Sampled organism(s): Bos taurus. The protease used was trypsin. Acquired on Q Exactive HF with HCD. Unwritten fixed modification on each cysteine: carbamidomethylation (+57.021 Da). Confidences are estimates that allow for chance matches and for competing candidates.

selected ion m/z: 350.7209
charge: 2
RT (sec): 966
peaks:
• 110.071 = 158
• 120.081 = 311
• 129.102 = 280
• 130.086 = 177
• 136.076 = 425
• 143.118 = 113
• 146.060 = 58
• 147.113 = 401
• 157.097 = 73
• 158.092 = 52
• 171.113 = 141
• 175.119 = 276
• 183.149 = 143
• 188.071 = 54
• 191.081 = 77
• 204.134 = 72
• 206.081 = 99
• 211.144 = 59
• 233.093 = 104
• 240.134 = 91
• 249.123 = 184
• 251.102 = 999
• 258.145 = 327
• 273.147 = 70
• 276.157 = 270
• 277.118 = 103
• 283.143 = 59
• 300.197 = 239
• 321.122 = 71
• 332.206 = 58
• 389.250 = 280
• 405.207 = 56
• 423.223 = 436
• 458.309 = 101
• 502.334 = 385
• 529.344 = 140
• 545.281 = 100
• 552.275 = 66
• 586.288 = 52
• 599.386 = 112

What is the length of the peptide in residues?
Number of residues: 7.

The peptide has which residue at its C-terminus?
Lysine (K).

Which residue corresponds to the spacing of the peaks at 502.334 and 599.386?
Subtraction gives 97.052, which matches the residue mass of proline (P) (97.053).

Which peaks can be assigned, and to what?
y1 +K at 147.113, y2 +G at 204.134, y5 +KGL at 502.334, y6 +P at 599.386, y6++ at 300.197, y1-H2O at 129.102, y1-NH3 at 130.086, a2 at 171.113

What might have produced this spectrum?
{"TPKGLGK": "90%"}

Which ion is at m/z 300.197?
The peak at m/z 300.197 comes from y6++, that is, the last 6 residues (PKGLGK), charge 2+.

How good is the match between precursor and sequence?
Calculation gives m/z 350.7212, hence an error of -1.0 ppm.